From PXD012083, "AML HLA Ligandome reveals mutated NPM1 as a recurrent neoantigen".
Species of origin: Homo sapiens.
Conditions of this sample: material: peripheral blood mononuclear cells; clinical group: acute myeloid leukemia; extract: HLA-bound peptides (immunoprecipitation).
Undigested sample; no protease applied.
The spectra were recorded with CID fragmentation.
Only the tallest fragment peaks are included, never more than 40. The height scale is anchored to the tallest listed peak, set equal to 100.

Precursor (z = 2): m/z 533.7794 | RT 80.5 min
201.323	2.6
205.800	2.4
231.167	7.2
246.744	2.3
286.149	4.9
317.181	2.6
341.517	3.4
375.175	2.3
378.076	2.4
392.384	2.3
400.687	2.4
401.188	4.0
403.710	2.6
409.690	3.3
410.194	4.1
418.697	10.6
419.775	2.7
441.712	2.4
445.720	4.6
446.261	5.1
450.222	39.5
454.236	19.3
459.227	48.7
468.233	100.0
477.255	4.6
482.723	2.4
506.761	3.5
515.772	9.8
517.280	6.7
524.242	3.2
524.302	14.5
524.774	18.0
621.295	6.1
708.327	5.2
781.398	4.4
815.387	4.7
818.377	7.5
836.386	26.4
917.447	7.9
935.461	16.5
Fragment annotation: y2 +VL (231.167), y4 +SQ (446.261), y7 +FST (781.398), b2 +ER (286.149), b5 +FST (621.295), b6 +S (708.327), b7 +Q (836.386), b7(2+) (418.697), b8 +V (935.461), b8(2+) (468.233), b7-H2O (818.377), b7-H2O(2+) (409.690), b8-H2O (917.447), b8-H2O(2+) (459.227), parent-H2O(2+) (524.774)
Matches:
* ERFSTSQVL [99%]
Modifications: none
Formula: C46H75N13O16
Calculated monoisotopic mass: 1065.5455 Da
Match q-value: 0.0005
Source protein: E3 ubiquitin-protein ligase RNF135 (RNF135, Q8IUD6)